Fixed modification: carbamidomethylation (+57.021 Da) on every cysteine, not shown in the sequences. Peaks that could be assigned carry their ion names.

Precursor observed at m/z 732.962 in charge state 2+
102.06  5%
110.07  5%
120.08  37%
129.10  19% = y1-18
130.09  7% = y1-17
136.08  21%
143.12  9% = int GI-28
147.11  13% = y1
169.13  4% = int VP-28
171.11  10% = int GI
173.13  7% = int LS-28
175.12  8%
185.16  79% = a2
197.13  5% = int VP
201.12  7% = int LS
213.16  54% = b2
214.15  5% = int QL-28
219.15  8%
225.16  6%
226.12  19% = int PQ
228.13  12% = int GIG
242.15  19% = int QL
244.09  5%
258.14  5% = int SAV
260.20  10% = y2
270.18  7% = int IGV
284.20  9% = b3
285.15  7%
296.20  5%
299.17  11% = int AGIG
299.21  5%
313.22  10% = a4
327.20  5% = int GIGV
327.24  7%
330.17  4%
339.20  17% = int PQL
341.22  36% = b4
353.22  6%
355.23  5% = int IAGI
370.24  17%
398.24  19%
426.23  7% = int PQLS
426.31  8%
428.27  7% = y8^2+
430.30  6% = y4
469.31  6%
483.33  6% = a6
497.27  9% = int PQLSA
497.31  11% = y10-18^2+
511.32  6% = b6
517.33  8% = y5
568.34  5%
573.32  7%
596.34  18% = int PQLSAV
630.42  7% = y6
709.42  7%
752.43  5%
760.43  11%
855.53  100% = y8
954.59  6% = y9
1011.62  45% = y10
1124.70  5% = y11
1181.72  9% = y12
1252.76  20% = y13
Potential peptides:
#1 VIAGIGVPQLSAVLK - 99%
Chemical formula: C68H121N17O18 | Bond coverage: 11 of 14 | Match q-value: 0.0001 | Taxon: Coprothermobacter proteolyticus | Observed mass: 1463.909 Da | Residues whose order the peaks leave open: V1-I2, P8-Q9, A12-V13

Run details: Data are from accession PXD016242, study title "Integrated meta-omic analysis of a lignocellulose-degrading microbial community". Conditions of this sample: organism: SEM1b microbial consortium (Ruminiclostridium thermocellum, Coprothermobacter proteolyticus, Methanothermobacter thermautotrophicus and others); material: cells from culture; medium: spruce cellulose medium; time: 18 h. The digesting enzyme was trypsin. Mass spectrometer Q Exactive, fragmentation HCD.